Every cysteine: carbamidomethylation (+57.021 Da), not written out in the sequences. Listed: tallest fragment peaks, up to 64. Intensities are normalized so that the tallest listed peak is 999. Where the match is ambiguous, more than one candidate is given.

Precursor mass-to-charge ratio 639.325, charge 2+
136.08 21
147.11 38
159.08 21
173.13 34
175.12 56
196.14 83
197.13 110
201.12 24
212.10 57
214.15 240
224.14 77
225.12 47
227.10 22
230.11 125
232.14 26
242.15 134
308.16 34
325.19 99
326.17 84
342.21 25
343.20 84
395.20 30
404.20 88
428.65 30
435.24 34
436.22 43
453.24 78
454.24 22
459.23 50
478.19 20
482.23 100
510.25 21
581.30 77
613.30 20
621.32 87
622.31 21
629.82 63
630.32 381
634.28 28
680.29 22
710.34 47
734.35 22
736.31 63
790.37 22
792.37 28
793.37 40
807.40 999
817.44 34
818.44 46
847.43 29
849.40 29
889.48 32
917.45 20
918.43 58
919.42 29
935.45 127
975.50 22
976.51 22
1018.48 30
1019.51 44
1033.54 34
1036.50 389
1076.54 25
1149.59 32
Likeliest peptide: QLTQPEVSYGR
Match confidence: 0.99
Mods: none | Formula: C55H88N16O19 | Calculated mass: 1276.6412 Da | Bond coverage: 10 of 10 | Order not shown by the fragments: none
What each peak is: 807.40 [y7], 1036.50 [y9], 630.32 [precursor-H2O++], 214.15 [a2], 242.15 [b2], 935.45 [y8], 230.11 [int(TQ)], 482.23 [y4], 325.19 [b3-H2O], 404.20 [y7++], 326.17 [b3-NH3], 343.20 [b3], 453.24 [b4-H2O], 224.14 [b2-H2O], 581.30 [y5], 918.43 [y8-NH3], 212.10 [int(TQ-H2O)], 175.12 [y1], 459.23 [y8-H2O++], 225.12 [b2-NH3], 710.34 [y6], 1149.59 [y10], 395.20 [y3], 1018.48 [y9-H2O], 232.14 [y2], 227.10 [int(PE)], 790.37 [y7-NH3], 136.08 [imm Y], 917.45 [y8-H2O]

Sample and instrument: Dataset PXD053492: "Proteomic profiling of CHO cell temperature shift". The specimen is from Cricetulus griseus. Conditions of this sample: strain: CHO-K1 (monoclonal antibody producing); material: cells; medium: SFM-II; treatment: temperature shift to 31 °C. The proteins underwent trypsin digestion. Acquired on Orbitrap Eclipse with HCD.